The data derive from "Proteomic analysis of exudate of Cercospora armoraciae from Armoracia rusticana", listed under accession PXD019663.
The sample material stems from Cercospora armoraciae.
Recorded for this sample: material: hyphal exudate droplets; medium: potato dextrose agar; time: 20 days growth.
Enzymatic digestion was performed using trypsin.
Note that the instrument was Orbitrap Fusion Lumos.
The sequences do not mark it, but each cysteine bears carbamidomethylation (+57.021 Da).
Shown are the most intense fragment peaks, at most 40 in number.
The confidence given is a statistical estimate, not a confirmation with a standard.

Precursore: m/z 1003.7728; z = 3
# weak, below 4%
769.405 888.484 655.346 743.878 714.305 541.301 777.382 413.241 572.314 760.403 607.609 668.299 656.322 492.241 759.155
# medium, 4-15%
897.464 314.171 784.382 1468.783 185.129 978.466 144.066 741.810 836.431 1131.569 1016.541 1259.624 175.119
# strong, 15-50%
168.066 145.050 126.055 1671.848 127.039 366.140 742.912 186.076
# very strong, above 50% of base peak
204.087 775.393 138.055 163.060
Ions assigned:
  138.055 oxonium HexNAc fragment
  144.066 oxonium HexNAc fragment
  168.066 oxonium HexNAc-2H2O
  175.119 y1
  185.129 b2
  186.076 oxonium HexNAc-H2O
  204.087 oxonium HexNAc
  314.171 b3
  366.140 oxonium HexHexNAc
  413.241 b4
  541.301 b5
  572.314 y5
  656.322 b6
  784.382 b7
  836.431 Y1 2+
  897.464 b8
  1468.783 Y0
  1671.848 Y1
Interpretation: LAEVQDQIPSVN(HexNAc2Hex7)R - strong
Mods: an N-glycan of composition HexNAc2Hex7 on N12; Formula: C120H201N21O67; Theoretical neutral mass: 3008.2967 Da; Intensity explained: 55%; Cleavages seen: 8 of 12